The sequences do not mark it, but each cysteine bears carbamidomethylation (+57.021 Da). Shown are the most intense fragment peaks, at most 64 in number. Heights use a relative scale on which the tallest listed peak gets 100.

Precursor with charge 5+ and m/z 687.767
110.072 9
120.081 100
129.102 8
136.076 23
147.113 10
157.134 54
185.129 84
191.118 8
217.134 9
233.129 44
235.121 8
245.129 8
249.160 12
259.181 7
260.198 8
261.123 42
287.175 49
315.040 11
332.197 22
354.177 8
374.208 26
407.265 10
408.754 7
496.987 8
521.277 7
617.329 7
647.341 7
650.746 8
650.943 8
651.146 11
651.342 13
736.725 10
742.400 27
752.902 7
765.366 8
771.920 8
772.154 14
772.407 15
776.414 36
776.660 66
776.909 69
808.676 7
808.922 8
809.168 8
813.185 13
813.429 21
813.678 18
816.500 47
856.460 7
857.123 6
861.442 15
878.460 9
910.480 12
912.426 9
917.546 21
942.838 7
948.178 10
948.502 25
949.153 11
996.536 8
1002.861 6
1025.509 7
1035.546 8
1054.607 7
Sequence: IAFPYLYNNLPHHVHLTWYHTPNVVFIK selected as M+1
P(correct): 90%
Not ruled out: -
Theoretical neutral mass: 3432.7924 Da | Intensity explained: 45% | Protein match: Pre-mRNA-processing-splicing factor 8 (PRPF8, Q6P2Q9) | Species: Homo sapiens
Annotated peaks: imm. H = 110.072, imm. F = 120.081, y1-H2O = 129.102, imm. Y = 136.076, y1 = 147.113, a2 = 157.134, b2 = 185.129, y2 = 260.198, b3 = 332.197, int(PYL) = 374.208, y3 = 407.265, y7^2+ = 408.754, int(FPYL) = 521.277, y26^5+ = 650.746, y26^5+ iso1 = 650.943, y26^5+ iso2 = 651.146, y26^5+ iso3 = 651.342, y18^3+ = 742.400, y12^2+ = 752.902, y7 = 816.500, y22^3+ = 910.480, y8 = 917.546, y23^3+ = 948.178, y9 = 1054.607

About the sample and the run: Organism(s): Homo sapiens. The peptides come from proteins digested with trypsin. Precursors were fragmented using HCD.